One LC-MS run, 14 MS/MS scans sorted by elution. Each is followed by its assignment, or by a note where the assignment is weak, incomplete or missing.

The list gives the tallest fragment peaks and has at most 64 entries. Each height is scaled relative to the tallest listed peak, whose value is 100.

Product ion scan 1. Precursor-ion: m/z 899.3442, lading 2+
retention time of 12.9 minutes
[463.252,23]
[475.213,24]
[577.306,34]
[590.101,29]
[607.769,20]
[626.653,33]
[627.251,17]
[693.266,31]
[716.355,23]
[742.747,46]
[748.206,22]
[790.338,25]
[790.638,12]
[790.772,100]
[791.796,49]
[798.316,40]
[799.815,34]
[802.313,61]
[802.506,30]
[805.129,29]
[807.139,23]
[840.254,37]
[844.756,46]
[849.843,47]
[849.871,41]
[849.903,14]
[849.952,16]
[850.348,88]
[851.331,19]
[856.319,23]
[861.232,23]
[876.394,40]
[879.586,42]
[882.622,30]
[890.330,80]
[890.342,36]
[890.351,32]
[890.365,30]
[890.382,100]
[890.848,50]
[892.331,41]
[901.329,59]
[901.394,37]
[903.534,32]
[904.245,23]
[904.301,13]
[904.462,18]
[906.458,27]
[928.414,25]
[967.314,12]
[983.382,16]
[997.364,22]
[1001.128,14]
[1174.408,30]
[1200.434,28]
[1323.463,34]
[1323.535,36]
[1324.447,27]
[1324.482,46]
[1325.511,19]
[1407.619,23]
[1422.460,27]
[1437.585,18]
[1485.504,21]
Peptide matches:
- SDSGKPY[Phospho]Y[Phospho]YNSQTK (low, 50%)
- SDSGKPY[Phospho]YY[Phospho]NSQTK (very low, 35%)
Peak annotations (top candidate): y4 463.252, b5 475.213, y12^2 798.316, p-H3PO4^2 850.348, p-H2O^2 890.342, y7 983.382, y9 1323.463, b11 1422.460

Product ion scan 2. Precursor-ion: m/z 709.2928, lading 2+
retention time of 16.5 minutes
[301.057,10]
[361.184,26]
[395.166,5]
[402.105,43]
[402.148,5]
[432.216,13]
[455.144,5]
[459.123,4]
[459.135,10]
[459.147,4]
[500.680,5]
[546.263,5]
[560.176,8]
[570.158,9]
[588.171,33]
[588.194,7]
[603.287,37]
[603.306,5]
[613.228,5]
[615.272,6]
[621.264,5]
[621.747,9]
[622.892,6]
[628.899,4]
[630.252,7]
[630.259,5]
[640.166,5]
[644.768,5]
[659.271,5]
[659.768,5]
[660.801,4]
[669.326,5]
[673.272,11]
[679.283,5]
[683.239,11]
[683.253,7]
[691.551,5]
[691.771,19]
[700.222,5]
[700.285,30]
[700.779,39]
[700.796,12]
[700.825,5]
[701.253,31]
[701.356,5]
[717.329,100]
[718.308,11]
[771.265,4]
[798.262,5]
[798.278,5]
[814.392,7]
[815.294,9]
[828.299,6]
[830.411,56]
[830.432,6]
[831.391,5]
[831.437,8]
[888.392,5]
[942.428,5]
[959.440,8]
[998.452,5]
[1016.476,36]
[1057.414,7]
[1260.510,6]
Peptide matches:
- TGY[Phospho]GELNGNAGER (high, 99%)
Modified residues: phosphorylation on Y3
Monoisotopic mass: 1416.5671 Da
Bond coverage: 9 of 12
Peak annotations: int(GY[Phospho]) 301.057, y3 361.184, b3 402.105, y4 432.216, b4 459.123, y5 546.263, a5 560.176, b5-H2O 570.158, b5 588.171, y6 603.287, y11-NH3^2 621.747, y11^2 630.259, b6-H2O 683.239, p-H2O^2 700.285, p-NH3^2 700.779, b6 701.253, y7 717.329, b7-NH3 798.278, b7 815.294, y8 830.411, y9-NH3 942.428, y9 959.440, y10-H2O 998.452, y10 1016.476, b10 1057.414

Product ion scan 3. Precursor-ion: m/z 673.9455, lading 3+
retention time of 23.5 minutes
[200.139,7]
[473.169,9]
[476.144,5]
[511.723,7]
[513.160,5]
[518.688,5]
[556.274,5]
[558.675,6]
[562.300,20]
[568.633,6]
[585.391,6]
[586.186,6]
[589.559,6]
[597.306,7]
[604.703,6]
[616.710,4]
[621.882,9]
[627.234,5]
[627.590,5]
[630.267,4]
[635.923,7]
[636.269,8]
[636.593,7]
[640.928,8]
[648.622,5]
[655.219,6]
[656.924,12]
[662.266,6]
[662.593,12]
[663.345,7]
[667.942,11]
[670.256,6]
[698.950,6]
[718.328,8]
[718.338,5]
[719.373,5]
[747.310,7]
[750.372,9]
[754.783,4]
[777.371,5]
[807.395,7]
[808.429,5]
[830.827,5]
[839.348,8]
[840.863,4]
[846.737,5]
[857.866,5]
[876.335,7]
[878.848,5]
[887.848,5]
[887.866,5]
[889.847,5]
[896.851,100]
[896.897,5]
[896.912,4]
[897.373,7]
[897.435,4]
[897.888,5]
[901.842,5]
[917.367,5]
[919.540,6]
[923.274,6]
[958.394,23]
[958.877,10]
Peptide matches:
- NIDY[Phospho]Y[Phospho]RLDGSTTAQSR (fairly high, 90%)
Modified residues: phosphorylation on Y4 and phosphorylation on Y5
Monoisotopic mass: 2018.8136 Da
Bond coverage: 7 of 15
Peak annotations: a2 200.139, y5 562.300, b4 586.186, y6 663.345, p-H2O^3 667.942, y7 750.372, y8 807.395, y13-NH3^2 830.827, y13^2 839.348, y14-H2O^2 887.848, y14^2 896.851

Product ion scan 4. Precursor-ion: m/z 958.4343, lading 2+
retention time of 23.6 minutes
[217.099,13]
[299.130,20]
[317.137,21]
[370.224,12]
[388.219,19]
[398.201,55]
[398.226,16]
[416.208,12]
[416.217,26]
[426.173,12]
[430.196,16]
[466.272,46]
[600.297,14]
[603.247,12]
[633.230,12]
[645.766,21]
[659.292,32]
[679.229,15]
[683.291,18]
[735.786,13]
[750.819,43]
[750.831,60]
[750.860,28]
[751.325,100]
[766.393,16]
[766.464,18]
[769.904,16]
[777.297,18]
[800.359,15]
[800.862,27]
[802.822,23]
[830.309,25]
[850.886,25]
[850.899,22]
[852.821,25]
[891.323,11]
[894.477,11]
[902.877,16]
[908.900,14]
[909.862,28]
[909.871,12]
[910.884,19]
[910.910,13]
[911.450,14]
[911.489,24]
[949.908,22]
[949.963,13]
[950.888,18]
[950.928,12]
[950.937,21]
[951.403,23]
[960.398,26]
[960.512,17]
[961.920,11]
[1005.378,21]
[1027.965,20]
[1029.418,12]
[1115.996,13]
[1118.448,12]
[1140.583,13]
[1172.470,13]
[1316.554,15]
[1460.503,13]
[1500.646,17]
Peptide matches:
- SQTVPSPTINNSGQY[Phospho]SR (high, 99%)
Modified residues: phosphorylation on Y15
Monoisotopic mass: 1914.8473 Da
Bond coverage: 9 of 16
Peak annotations: b3-H2O 299.130, a4 388.219, b4-H2O 398.201, b4 416.217, b6 600.297, y4 633.230, y13^2 750.831, y6 777.297, y14^2 800.359, y14^2 isotope 800.862, y15^2 850.886, y7 891.323, b9 911.489, p-NH3^2 949.908, y8 1005.378, y9 1118.448, y11 1316.554, y13 1500.646

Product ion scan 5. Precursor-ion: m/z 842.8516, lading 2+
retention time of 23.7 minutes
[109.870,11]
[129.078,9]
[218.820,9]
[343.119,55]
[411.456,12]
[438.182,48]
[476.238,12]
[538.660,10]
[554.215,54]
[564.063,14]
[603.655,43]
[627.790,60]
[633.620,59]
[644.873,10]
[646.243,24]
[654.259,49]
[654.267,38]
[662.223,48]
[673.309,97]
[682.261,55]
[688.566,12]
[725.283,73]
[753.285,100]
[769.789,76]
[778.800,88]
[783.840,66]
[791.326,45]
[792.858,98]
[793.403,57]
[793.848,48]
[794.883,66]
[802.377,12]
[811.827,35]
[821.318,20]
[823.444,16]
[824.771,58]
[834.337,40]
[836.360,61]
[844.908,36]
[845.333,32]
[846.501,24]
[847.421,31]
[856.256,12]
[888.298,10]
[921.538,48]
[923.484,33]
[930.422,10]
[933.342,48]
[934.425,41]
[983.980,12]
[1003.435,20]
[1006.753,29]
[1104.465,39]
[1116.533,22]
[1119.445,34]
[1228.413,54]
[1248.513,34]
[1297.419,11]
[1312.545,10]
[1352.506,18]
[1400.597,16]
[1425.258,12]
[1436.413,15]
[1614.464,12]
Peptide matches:
- YS[Phospho]THLHLAEDC[Carbamidomethyl]MK (medium, 65%)
- YST[Phospho]HLHLAEDC[Carbamidomethyl]MK (very low, 30%)
Peak annotations (top candidate): y3 438.182, a5 654.259, b5 682.261, y6 753.285, b12^2 769.789, p-H3PO4^2 793.848, p-NH3^2 834.337, b8 1003.435

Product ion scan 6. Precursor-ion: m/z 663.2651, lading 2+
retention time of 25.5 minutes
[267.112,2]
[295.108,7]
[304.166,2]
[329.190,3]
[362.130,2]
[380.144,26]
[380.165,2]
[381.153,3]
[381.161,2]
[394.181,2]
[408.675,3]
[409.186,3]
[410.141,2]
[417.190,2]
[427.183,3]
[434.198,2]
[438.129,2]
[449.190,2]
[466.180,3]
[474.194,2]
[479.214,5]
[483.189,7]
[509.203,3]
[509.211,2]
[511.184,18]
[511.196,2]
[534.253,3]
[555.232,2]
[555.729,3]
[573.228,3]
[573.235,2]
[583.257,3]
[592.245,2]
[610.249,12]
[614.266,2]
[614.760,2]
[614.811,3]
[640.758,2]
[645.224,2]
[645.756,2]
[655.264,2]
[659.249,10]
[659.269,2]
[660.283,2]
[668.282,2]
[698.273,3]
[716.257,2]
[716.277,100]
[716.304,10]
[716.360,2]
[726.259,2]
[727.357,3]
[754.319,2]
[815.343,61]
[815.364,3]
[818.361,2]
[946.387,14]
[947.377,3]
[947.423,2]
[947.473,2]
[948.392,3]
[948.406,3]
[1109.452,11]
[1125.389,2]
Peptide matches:
- TDYMVGSY[Phospho]GPR (high, 99%)
Modified residues: phosphorylation on Y8
Monoisotopic mass: 1324.5159 Da
Bond coverage: 7 of 10
Peak annotations: int(YM) 295.108, y3 329.190, b3-H2O 362.130, b3 380.144, int(YMV) 394.181, a4 483.189, int(DYMV) 509.203, b4 511.184, y9^2 555.232, b5-H2O 592.245, b5 610.249, p-H3PO4^2 614.266, y5 659.249, y6-H2O 698.273, y6 716.277, b7 754.319, y7 815.343, y8 946.387, y9 1109.452

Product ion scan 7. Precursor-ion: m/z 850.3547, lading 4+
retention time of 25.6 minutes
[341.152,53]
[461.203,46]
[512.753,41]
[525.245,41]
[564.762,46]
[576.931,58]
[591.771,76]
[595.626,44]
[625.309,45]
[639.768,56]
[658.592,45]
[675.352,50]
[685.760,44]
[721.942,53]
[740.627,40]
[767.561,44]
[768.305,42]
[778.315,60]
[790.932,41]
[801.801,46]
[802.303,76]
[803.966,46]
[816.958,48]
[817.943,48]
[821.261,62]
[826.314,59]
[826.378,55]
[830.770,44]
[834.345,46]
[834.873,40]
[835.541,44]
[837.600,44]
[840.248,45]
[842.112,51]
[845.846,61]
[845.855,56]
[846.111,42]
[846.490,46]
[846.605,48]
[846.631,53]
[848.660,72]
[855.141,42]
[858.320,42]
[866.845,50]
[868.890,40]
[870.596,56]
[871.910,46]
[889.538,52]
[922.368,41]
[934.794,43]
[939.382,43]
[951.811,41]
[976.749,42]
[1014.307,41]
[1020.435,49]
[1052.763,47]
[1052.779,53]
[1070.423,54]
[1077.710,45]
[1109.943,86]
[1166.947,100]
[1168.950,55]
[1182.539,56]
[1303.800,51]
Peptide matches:
- ELEQHIQTSDPENFQSEERSDS[Phospho]DVNNDR (very low, 20%)
- ELEQHIQTSDPENFQS[Phospho]EERSDSDVNNDR (very low, 15%)
- ELEQHIQTSDPENFQSEERS[Phospho]DSDVNNDR (very low, 10%)
Peak annotations (top candidate): b9-NH3^2 525.245, y19^3 778.315, y13^2 801.801, y13^2 isotope 802.303, b14-NH3^2 826.378, b14^2 834.873, p-H2O^4 845.855, p-NH3^4 846.111, y15^2 939.382, y26^3 1052.763, y19^2 1166.947

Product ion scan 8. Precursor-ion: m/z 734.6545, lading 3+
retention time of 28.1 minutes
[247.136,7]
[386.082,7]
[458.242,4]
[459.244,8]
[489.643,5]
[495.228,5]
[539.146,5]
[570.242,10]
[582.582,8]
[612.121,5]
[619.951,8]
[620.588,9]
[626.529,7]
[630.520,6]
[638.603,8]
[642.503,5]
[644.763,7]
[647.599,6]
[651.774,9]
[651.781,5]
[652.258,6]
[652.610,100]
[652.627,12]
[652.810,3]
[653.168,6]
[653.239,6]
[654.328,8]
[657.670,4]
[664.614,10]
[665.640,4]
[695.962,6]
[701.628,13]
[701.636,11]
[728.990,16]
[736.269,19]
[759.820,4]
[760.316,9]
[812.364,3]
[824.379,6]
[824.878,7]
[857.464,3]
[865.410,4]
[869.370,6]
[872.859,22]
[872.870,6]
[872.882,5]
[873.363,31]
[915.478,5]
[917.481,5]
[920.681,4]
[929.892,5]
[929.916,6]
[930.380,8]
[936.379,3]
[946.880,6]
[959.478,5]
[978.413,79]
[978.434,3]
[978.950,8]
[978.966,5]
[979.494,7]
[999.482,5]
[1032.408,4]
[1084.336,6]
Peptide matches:
- VFPNPESERNS[Phospho]PDVSYER (low, 50%)
- VFPNPESERNSPDVSY[Phospho]ER (low, 40%)
Peak annotations (top candidate): b4 458.242, y10^2 651.774, y16^3 652.610, y17^3 701.636, p-NH3^3 728.990, y12^2 759.820, y7 865.410, y14^2 872.859, y14^2 isotope 873.363, y15^2 929.892, y16^2 978.413, y8 1032.408

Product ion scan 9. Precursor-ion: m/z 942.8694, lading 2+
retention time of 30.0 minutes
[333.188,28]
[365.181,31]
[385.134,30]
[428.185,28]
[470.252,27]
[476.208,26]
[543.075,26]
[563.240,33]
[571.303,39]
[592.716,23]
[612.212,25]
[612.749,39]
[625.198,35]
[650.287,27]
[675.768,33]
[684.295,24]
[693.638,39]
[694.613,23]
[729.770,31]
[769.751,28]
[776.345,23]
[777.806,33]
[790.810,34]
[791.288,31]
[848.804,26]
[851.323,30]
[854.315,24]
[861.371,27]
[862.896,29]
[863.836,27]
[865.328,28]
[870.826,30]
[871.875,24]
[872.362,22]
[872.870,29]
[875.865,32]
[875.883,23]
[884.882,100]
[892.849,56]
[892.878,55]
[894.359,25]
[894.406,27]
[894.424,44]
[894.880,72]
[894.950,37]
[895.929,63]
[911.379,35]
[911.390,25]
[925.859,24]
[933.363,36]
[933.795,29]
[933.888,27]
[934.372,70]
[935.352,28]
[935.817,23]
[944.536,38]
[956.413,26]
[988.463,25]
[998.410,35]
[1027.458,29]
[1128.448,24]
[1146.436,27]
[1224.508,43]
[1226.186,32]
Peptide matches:
- TGFSTS[Phospho]PESPY[Phospho]THWK (medium, 70%)
- TGFS[Phospho]TSPESPY[Phospho]THWK (very low, 20%)
Peak annotations (top candidate): y2 333.188, y3 470.252, b5-H2O 476.208, b6-H3PO4 563.240, y4 571.303, y9^2 612.749, y13^2 863.836, y6-NH3 894.359, y6 911.379, y7 998.410, y9 1224.508

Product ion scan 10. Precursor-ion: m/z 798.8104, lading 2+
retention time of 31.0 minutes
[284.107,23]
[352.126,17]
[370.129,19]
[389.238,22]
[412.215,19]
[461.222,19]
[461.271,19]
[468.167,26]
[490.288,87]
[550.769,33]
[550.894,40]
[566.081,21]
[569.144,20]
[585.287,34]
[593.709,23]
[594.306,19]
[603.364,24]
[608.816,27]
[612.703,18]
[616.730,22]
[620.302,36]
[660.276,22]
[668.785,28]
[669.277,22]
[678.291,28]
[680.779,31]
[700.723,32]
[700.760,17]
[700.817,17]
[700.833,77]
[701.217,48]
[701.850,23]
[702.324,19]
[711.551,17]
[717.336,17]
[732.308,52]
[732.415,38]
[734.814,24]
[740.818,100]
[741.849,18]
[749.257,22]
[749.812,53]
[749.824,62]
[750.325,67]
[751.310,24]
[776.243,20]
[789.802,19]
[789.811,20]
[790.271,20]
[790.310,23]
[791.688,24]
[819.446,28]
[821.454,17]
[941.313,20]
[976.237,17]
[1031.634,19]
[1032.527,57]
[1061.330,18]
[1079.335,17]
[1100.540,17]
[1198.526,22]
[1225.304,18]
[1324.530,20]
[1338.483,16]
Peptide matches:
- S[Phospho]GSSS[Phospho]PDSEITELK (low, 50%)
- SGSS[Phospho]S[Phospho]PDSEITELK (very low, 25%)
- SGS[Phospho]SS[Phospho]PDSEITELK (very low, 15%)
Peak annotations (top candidate): y3 389.238, y4 490.288, y10-H3PO4^2 550.769, b5 566.081, y5 603.364, y12-NH3^2 678.291, y6 732.415, p-H3PO4^2 749.824, p-H3PO4^2 isotope 750.325, p-H2O^2 789.802, p-H2O^2 isotope 790.310, y7 819.446, b9-H2O 976.237, y10-H3PO4 1100.540, y10 1198.526

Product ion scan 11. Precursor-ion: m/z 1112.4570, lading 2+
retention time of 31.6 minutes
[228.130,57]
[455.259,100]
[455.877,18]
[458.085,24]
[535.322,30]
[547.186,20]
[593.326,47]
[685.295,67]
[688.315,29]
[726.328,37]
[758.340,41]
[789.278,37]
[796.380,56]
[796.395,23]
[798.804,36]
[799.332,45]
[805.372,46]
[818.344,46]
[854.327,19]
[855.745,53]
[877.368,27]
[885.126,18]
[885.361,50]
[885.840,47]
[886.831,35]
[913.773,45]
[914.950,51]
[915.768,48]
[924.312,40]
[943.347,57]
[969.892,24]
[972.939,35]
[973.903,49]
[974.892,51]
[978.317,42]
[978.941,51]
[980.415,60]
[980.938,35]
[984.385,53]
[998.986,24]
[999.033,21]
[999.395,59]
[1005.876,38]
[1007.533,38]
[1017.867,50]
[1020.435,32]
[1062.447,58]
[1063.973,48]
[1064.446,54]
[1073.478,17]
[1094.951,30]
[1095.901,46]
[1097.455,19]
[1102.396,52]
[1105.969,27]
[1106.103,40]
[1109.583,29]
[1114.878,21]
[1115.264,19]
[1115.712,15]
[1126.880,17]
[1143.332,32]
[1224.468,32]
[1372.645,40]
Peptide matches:
- LNINPEDGM[Oxidation]ADY[Phospho]SDPSYVK (medium, 75%)
- LNINPEDGM[Oxidation]ADYS[Phospho]DPSYVK (very low, 15%)
Peak annotations (top candidate): b2 228.130, b4 455.259, y5 593.326, b7 796.380, y10 1224.468

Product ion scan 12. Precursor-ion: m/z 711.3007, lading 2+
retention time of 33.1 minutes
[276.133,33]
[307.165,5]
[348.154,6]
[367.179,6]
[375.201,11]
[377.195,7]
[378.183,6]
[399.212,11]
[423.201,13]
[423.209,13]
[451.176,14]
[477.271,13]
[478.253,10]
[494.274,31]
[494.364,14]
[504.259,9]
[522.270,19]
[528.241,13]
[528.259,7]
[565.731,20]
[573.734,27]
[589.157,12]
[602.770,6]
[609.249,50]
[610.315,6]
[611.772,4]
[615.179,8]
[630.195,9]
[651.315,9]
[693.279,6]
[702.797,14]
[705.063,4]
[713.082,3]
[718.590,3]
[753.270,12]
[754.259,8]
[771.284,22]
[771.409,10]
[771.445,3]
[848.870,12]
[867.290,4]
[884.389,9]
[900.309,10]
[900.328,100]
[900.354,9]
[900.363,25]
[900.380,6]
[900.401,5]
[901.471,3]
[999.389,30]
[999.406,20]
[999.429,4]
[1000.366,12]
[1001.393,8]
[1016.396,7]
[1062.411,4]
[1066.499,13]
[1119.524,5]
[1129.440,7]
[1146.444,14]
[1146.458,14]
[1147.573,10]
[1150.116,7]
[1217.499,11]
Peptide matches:
- GFAFVEY[Phospho]ESHR (high, 99%)
Modified residues: phosphorylation on Y7
Monoisotopic mass: 1420.5813 Da
Bond coverage: 7 of 10
Peak annotations: b3 276.133, y3 399.212, b4 423.201, a5 494.274, b5-H2O 504.259, b5 522.270, y4 528.259, y8^2 573.734, int(EY[Phospho]ES) 589.157, y9^2 609.249, b6 651.315, p-NH3^2 702.797, y5-H2O 753.270, y5-NH3 754.259, y5 771.284, y6 900.328, y7 999.389, y8-NH3 1129.440, y8 1146.458, y9 1217.499

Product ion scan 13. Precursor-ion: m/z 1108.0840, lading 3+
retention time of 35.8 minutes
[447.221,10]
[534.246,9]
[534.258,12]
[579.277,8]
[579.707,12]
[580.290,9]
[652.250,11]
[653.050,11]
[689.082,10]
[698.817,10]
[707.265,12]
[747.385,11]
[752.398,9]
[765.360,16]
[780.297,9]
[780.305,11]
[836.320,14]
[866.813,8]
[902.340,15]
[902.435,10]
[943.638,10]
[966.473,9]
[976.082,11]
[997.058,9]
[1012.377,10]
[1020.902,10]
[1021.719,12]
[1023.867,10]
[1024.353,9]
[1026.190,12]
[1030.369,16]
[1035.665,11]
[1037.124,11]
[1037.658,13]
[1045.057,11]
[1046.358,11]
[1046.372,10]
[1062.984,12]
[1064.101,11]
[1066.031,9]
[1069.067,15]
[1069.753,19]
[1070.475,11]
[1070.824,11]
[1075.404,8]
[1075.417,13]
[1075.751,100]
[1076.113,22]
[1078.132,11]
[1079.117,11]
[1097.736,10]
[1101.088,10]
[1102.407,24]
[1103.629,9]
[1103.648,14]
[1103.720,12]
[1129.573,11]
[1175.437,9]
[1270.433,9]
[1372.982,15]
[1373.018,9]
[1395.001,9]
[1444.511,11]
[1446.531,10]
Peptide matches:
- STGVSFWTQDS[Phospho]DENEQEQQS[Phospho]DTEEGSNK (very low, 25%)
- STGVSFWT[Phospho]QDSDENEQEQQS[Phospho]DTEEGSNK (very low, 15%)
- STGVSFWTQDS[Phospho]DENEQEQQSDT[Phospho]EEGSNK (very low, 5%)
Peak annotations (top candidate): y5 534.246, b6 579.277, y12-H2O^2 707.265, b7 765.360, y13^2 780.297, y14-NH3^2 836.320, y17^2 1023.867, y9 1046.372, p-H3PO4^3 1075.417, p-NH3^3 1102.407, y21-H2O^2 1270.433

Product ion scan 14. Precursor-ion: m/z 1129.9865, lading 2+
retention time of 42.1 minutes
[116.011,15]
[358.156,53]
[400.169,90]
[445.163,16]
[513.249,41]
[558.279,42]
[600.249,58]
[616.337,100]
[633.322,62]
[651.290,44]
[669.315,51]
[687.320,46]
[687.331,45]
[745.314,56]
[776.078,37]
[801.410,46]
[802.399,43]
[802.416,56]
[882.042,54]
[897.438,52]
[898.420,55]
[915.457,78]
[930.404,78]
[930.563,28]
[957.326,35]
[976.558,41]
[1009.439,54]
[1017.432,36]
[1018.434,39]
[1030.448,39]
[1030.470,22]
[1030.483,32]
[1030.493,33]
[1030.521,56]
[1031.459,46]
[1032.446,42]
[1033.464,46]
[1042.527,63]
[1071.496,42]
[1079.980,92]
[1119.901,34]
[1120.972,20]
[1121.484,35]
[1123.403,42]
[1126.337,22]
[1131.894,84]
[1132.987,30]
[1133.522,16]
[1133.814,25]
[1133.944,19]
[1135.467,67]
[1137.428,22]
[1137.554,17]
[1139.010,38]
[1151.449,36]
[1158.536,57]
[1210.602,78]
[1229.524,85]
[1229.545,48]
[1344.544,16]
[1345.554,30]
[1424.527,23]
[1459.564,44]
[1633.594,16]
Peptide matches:
- ELDLSELDDPDSAY[Phospho]LQEAR (high, 99%)
Modified residues: phosphorylation on Y14
Monoisotopic mass: 2257.9628 Da
Bond coverage: 9 of 18
Peak annotations: b3 358.156, b5 558.279, y5 616.337, b6-H2O 669.315, b6 687.320, y7 930.404, y8 1017.432, y8 isotope 1018.434, b9 1030.448, p-H2O^2 1120.972, p-NH3^2 1121.484, y10 1229.524, y11 1344.544, y12 1459.564

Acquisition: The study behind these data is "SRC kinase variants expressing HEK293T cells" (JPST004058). Origin (species): Homo sapiens. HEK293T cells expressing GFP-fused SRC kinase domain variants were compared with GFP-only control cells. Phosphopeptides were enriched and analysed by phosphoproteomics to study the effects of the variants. Sample details: strain: HEK293T; material: cell lysate; extract: TiO2 phosphopeptide enrichment. The proteins were cleaved with trypsin.